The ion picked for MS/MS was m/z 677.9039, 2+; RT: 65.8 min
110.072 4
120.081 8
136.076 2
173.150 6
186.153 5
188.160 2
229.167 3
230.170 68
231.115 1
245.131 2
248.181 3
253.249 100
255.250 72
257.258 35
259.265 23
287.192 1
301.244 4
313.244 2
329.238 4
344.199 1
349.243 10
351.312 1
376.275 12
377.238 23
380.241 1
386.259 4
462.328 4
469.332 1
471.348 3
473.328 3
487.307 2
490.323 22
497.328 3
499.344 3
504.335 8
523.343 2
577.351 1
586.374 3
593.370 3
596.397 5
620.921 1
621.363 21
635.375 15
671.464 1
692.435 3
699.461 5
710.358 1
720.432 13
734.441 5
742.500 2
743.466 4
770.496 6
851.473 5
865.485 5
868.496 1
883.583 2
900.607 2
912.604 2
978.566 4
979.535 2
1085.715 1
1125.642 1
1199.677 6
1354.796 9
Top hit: [TMT6plex]-FLMVMQK[TMT6plex]
Assignment confidence: 0.99
PTMs: a TMT 6/10/11-plex tag on the N-terminus and a TMT 6/10/11-plex tag on K7 | Monoisotopic mass: 1353.7918 Da | Mass error: +1.0 ppm | Intensity explained: 42% | Cleavages seen: 6 of 6 | From protein: 40S ribosomal protein S15a-1 (KIW84_065681, A0A9D4WHI9) | Protein positions: 37-43 | Organism: Pisum sativum | Measured neutral mass: 1353.793 Da | Order not shown by the fragments: none
Assignments:
mz,ion
376.275,y(1) +K[TMT6plex]
504.335,y(2) +Q
635.375,y(3) +M
734.441,y(4) +V
865.485,y(5) +M
978.566,y(6) +L
377.238,b(1) +[TMT6plex]-F
490.323,b(2) +L
621.363,b(3) +M
720.432,b(4) +V
851.473,b(5) +M
979.535,b(6) +Q
487.307,y(2)-NH3
349.243,a(1)
462.328,a(2)
593.370,a(3)
692.435,a(4)
1354.796,precursor
344.199,int. LMV
120.081,imm F
230.170,whole tag
Likely also present: [TMT6plex]-VGLSLALK[TMT6plex]P, 2+, precursor 678.46. Ions: b(2) 386.259, y(2) 473.328, b(3) 499.344, b(4) 586.374, b(5) 699.461, b(6) 770.496, b(7) 883.583

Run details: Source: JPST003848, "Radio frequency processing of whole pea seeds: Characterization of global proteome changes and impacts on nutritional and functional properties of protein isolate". Sample: Lathyrus oleraceus subsp. oleraceus. Recorded for this sample: material: seed protein isolate. The protein sample was treated with trypsin for digestion. The instrument used was Q Exactive.